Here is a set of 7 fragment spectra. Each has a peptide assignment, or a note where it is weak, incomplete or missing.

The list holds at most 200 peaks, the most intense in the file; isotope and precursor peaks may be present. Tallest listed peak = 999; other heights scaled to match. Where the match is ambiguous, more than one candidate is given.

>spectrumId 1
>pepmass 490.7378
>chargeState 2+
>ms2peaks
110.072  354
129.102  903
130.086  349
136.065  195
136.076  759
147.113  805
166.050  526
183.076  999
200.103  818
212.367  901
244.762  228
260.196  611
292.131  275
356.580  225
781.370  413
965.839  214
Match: AQYQDDIK (prob. 90%)
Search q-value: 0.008; Protein: Isocitrate lyase (iclA, Q0K9L3); Protein's organism: Cupriavidus necator
Identified fragments:
  147.113 y1
  260.196 y2
  781.370 y6
  200.103 b2
  129.102 y1-H2O
  130.086 y1-NH3
  183.076 b2-NH3
  292.131 int(QY)
  136.076 immonium Y

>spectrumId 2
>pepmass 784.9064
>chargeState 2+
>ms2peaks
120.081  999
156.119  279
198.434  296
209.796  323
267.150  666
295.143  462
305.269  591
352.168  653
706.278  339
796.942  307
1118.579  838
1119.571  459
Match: FFGVPMPGAPAPGAPR (prob. 60%); else another sequence or form (prob. 40%)
Identified fragments:
  1118.579 y12
  295.143 b2
  352.168 b3
  267.150 a2
  120.081 immonium F

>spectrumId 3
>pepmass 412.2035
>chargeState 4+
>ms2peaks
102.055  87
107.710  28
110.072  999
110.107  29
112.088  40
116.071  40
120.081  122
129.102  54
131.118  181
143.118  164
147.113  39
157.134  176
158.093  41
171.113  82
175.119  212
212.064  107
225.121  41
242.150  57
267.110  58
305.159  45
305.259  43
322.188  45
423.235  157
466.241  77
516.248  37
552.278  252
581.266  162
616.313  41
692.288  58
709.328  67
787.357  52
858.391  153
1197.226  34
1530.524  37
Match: VAIDRESGEHETFR (prob. 90%)
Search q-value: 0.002; Protein: Transcription termination/antitermination protein NusA (nusA, Q0K9B8); Protein's organism: Cupriavidus necator
Identified fragments:
  175.119 y1
  322.188 y2
  423.235 y3
  552.278 y4
  516.248 y13+++
  171.113 b2
  158.093 y1-NH3
  305.159 y2-NH3
  143.118 a2
  267.110 int(EH)
  102.055 immonium E
  110.072 immonium H
  112.088 immonium R-NH3
  120.081 immonium F

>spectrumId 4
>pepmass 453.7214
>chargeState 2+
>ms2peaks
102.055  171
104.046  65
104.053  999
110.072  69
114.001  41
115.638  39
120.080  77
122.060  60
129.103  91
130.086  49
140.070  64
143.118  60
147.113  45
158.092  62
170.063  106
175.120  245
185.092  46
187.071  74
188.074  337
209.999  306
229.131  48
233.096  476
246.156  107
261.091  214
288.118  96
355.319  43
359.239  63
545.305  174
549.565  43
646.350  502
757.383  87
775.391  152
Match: METGEIAR (prob. 99%)
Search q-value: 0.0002; Protein: Polyribonucleotide nucleotidyltransferase (pnp, Q0KCT4); Protein's organism: Cupriavidus necator
Identified fragments:
  175.120 y1
  246.156 y2
  359.239 y3
  545.305 y5
  646.350 y6
  775.391 y7
  261.091 b2
  158.092 y1-NH3
  229.131 y2-NH3
  757.383 y7-H2O
  233.096 a2
  187.071 int(GE)
  288.118 int(ETG)
  102.055 immonium E
  104.053 immonium M

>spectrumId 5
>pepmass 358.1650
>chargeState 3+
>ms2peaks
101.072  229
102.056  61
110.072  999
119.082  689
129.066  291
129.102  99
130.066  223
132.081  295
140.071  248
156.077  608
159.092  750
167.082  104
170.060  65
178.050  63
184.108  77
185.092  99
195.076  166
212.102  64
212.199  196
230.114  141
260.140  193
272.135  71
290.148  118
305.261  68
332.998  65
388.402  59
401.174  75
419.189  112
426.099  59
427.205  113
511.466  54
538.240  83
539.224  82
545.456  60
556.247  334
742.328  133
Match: TQTWERDH (prob. 99%)
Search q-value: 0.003; Protein: DUF2147 domain-containing protein (H16_A3181, Q0K6W5); Protein's organism: Cupriavidus necator
Identified fragments:
  156.077 y1
  427.205 y3
  556.247 y4
  742.328 y5
  230.114 b2
  538.240 y4-H2O
  539.224 y4-NH3
  212.102 b2-H2O
  272.135 int(RD)
  101.072 immonium Q
  102.056 immonium E
  110.072 immonium H
  159.092 immonium W

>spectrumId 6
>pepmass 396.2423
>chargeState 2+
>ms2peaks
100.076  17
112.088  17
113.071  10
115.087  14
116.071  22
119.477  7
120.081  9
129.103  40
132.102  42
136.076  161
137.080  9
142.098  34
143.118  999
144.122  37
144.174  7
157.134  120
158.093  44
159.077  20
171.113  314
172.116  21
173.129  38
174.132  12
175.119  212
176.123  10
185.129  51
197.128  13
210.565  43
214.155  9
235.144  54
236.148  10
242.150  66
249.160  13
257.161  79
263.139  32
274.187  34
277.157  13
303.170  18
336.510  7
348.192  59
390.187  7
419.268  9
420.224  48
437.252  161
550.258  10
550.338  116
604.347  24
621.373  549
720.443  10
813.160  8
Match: AVALYVR (prob. 99%)
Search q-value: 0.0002; Protein: Small ribosomal subunit protein uS2 (rpsB, Q0KA16); Protein's organism: Cupriavidus necator
Identified fragments:
  175.119 y1
  274.187 y2
  437.252 y3
  550.338 y4
  621.373 y5
  720.443 y6
  171.113 b2
  242.150 b3
  158.093 y1-NH3
  257.161 y2-NH3
  420.224 y3-NH3
  604.347 y5-NH3
  143.118 a2
  214.155 a3
  157.134 int(AL-CO)
  185.129 int(AL)
  235.144 int(YV-CO)
  249.160 int(LY-CO)
  263.139 int(YV)
  277.157 int(LY)
  348.192 int(ALY)
  112.088 immonium R-NH3
  136.076 immonium Y
  137.080 immonium Y iso1
  144.122 a2 iso1
  172.116 b2 iso1
  176.123 y1 iso1
  236.148 int(YV-CO) iso1

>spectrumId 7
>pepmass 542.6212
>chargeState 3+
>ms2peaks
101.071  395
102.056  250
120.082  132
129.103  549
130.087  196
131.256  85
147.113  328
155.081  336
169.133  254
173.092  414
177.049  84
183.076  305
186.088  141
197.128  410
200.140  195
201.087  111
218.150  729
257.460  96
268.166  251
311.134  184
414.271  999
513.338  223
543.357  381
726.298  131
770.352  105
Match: EAQGDKDAANLVPVAK (prob. 90%)
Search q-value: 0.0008; Protein: DNA topoisomerase (topB, Q0K5G1); Protein's organism: Cupriavidus necator
Identified fragments:
  147.113 y1
  218.150 y2
  414.271 y4
  513.338 y5
  201.087 b2
  129.103 y1-H2O
  130.087 y1-NH3
  200.140 y2-H2O
  183.076 b2-H2O
  311.134 b3-H2O
  726.298 b7-H2O
  102.056 a1
  173.092 a2
  169.133 int(VP-CO)
  186.088 int(QG)
  197.128 int(VP)
  268.166 int(PVA)
  101.071 immonium Q

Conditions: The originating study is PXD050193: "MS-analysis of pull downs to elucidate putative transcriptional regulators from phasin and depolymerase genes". Origin (species): Cupriavidus necator H16. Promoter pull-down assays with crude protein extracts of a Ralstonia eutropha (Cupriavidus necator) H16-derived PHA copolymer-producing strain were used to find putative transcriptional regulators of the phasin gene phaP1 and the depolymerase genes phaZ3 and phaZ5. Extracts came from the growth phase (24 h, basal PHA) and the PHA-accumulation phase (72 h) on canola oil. Digestion was done with trypsin. Source instrument: Q Exactive HF. Processing: isotope clusters collapsed and converted to charge 1; other peaks left as measured.